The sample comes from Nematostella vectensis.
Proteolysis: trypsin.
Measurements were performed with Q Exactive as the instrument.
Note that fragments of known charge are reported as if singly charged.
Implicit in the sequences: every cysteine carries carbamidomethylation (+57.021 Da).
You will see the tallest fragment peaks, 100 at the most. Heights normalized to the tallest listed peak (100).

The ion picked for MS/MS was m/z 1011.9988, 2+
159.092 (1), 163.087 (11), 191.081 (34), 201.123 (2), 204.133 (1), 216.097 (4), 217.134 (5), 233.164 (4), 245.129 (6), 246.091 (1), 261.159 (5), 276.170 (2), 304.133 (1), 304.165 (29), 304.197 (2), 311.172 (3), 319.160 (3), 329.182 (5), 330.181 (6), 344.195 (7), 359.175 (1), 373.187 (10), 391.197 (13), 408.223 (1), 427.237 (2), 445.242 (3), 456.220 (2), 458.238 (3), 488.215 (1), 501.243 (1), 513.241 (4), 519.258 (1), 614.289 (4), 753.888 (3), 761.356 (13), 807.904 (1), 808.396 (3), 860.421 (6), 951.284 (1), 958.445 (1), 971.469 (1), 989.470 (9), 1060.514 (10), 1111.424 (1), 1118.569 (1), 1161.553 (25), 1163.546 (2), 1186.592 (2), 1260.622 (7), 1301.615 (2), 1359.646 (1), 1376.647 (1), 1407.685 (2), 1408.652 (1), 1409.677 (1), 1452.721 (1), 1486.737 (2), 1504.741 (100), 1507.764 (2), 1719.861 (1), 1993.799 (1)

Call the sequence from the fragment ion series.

Taking the precursor at m/z 1011.9988 with its charge of 2+, we get a neutral mass of 2021.983 Da.

The y series is read from the C-terminus and starts from water plus a proton (19.018):
y2 204.133: +185.115 = a mass that would fit G + K
y3 319.160: +115.027 = D
y4 456.220: +137.060 = H
y5 513.241: +57.021 = G
y6 614.289: +101.048 = T
y7 761.356: +147.067 = F
y8 860.421: +99.065 = V
y9 989.470: +129.049 = E
y10 1060.514: +71.044 = A
y11 1161.553: +101.039 = T
y12 1260.622: +99.069 = V
y13 1407.685: +147.063 = F
y14 1504.741: +97.056 = P
Between the last y ion and the whole peptide (MH+): 518.25 = a gap, left open

Beginning at a proton (1.007), read the b ions from the N-terminus:
b1 191.081: +190.074 = F with the terminal +43.01
b2 304.165: +113.084 = L/I
b3 391.197: +87.032 = S
b4 519.258: +128.061 = Q

Partial sequence: [Carbamyl]-FLSQPFVTAEVFTGHD<185.115>. Any L could be I.

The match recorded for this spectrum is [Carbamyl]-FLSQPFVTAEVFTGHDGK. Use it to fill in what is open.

185.115 Da is GK, whose residues add up to 185.116.
Total: 2021.985 Da calculated, 2021.983 Da from the precursor.

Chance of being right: 0.90
What each peak is:
1504.741: y_14
191.081: b_1
304.165: b_2
1161.553: y_11
761.356: y_7
391.197: b_3
163.087: a_1
1060.514: y_10
373.187: b_3-18
989.470: y_9
1260.622: y_12
344.195: int. PFV
245.129: int. PF
860.421: y_8
329.182: int. LSQ
217.134: int. PF-28
513.241: y_5
216.097: int. SQ
614.289: y_6
311.172: int. LSQ-18
808.396: y_15-17^2
445.242: int. PFVT
319.160: y_3
456.220: y_4
201.123: int. LS
276.170: a_2
1407.685: y_13
1486.737: y_14-18
807.904: y_15-18^2
501.243: b_4-18
519.258: b_4
204.133: y_2